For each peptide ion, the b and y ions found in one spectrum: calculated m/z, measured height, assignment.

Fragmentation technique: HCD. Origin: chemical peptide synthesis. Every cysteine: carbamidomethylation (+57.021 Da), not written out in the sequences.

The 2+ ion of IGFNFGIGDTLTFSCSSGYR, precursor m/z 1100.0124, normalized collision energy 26
175.119;7% <y1>|395.204;4% <y3>|432.224;20% <b4>
569.268;8% <y5>|579.293;6% <b5>|636.314;14% <b6>
729.298;9% <y6>|749.398;5% <b7>|816.331;32% <y7>
963.399;23% <y8>|1064.447;43% <y9>|1177.531;18% <y10>
1278.578;24% <y11>|1393.605;9% <y12>|1450.627;100% <y13>
1563.711;15% <y14>|1620.732;45% <y15>|1767.801;9% <y16>

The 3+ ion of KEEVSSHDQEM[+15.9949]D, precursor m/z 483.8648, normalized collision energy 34
134.045;79% <y1>|258.145;4% <b2>|281.080;15% <y2>
387.187;9% <b3>|399.193;6% <b7²⁺>|456.707;30% <b8²⁺>
486.256;10% <b4>|520.736;81% <b9²⁺>|573.288;12% <b5>
585.257;100% <b10²⁺>|658.775;10% <b11²⁺>|660.320;18% <b6>
797.379;7% <b7>

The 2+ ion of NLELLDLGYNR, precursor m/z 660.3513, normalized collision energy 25
175.119;3% <y1>|228.134;82% <b2>|289.162;7% <y2>
357.177;63% <b3>|425.725;1% <y7²⁺>|452.225;10% <y3>
470.261;36% <b4>|482.267;2% <y8²⁺>|509.247;47% <y4>
546.788;3% <y9²⁺>|583.345;12% <b5>|603.330;4% <y10²⁺>
622.331;32% <y5>|698.372;11% <b6>|737.358;83% <y6>
811.456;5% <b7>|850.442;89% <y7>|868.477;2% <b8>
963.526;84% <y8>|1092.568;100% <y9>|1205.652;1% <y10>

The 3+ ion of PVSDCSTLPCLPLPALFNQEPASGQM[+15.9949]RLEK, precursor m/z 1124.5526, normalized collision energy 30
197.128;45% <b2>|284.160;22% <b3>|399.187;51% <b4>
559.218;35% <b5>|566.793;30% <y10²⁺>|646.250;23% <b6>
692.376;11% <y5>|752.365;10% <y13²⁺>|860.382;54% <b8>
882.441;13% <y15²⁺>|966.486;52% <y17²⁺>|1071.554;50% <y19²⁺>
1117.465;20% <b10>|1132.578;92% <y10>|1230.549;29% <b11>
1256.638;84% <y22²⁺>|1261.620;26% <y11>|1313.180;10% <y23²⁺>
1389.679;17% <y12>|1440.686;22% <b13>|1503.722;16% <y13>
1608.776;100% <b15>|1650.790;17% <y14>|1868.928;17% <b17>
1931.964;27% <y17>

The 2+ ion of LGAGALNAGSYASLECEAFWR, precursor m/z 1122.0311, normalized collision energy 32
175.119;30% <y1>|242.150;6% <b3>|299.171;13% <b4>
361.198;9% <y2>|370.208;29% <b5>|483.293;6% <b6>
508.267;13% <y3>|579.304;24% <y4>|668.373;7% <b8>
708.346;12% <y5>|868.377;28% <y6>|997.420;30% <y7>
1110.504;23% <y8>|1197.536;66% <y9>|1268.573;55% <y10>
1431.636;47% <y11>|1518.668;36% <y12>|1575.690;100% <y13>
1646.727;61% <y14>|1760.770;76% <y15>|1873.854;17% <y16>

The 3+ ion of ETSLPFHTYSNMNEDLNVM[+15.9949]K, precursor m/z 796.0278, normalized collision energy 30
147.113;19% <y1>|231.098;20% <b2>|294.148;64% <y2>
318.130;19% <b3>|393.217;31% <y3>|489.732;2% <y8²⁺>
507.260;36% <y4>|555.252;2% <y9²⁺>|620.344;31% <y5>
675.335;2% <b6>|735.371;48% <y6>|812.394;3% <b7>
856.374;18% <y14²⁺>|864.413;40% <y7>|929.909;7% <y15²⁺>
978.435;100% <y16²⁺>|978.456;100% <y8>|1034.977;3% <y17²⁺>
1076.505;7% <b9>|1078.493;10% <y18²⁺>|1109.497;13% <y9>
1163.537;2% <b10>|1223.539;8% <y10>|1277.580;14% <b11>
1310.572;9% <y11>|1473.635;3% <y12>|1574.682;6% <y13>

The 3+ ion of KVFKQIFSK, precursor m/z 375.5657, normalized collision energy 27
147.113;54% <y1>|228.171;9% <b2>|234.145;71% <y2>
252.171;7% <b4²⁺>|311.682;5% <y5²⁺>|316.200;6% <b5²⁺>
372.742;4% <b6²⁺>|375.239;42% <b3>|375.729;36% <y6²⁺>
381.213;100% <y3>|449.263;79% <y7²⁺>|489.792;12% <b8²⁺>
494.297;70% <y4>|498.797;89% <y8²⁺>|503.334;16% <b4>
622.356;51% <y5>|631.393;6% <b5>|750.451;50% <y6>
897.519;15% <y7>